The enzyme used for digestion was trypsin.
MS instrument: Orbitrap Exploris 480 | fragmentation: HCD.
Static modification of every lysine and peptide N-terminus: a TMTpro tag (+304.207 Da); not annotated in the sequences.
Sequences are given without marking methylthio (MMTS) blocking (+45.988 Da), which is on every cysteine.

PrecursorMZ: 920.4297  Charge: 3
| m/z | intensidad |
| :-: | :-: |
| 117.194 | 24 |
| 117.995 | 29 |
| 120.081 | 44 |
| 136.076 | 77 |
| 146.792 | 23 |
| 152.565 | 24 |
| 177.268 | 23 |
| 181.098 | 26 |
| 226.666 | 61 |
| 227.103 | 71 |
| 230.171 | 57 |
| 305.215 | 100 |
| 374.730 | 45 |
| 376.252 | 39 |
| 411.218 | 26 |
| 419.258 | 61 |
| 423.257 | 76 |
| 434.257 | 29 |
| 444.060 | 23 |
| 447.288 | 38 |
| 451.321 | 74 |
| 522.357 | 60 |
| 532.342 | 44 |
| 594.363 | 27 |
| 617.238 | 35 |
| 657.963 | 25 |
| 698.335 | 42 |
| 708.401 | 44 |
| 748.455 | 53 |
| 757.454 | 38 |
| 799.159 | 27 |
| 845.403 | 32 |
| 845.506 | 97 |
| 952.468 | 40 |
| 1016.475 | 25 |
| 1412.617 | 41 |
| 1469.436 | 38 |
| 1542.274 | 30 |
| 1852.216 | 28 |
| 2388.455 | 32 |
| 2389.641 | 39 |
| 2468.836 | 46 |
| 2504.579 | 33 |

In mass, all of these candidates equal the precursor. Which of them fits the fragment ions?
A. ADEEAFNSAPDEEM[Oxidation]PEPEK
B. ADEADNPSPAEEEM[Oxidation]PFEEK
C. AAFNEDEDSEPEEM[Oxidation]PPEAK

Answer: C

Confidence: 99%
Identified fragments: 120.08 (Imm-F); 305.22 (cleaved tag); 374.73 (y4++); 376.25 (b1+); 423.26 (y5++); 447.29 (b2+); 451.32 (y1+); 522.36 (y2+); 594.36 (b3+); 708.40 (b4+); 748.46 (y4+); 845.51 (y5+); 952.47 (b6+); 1412.62 (b10+)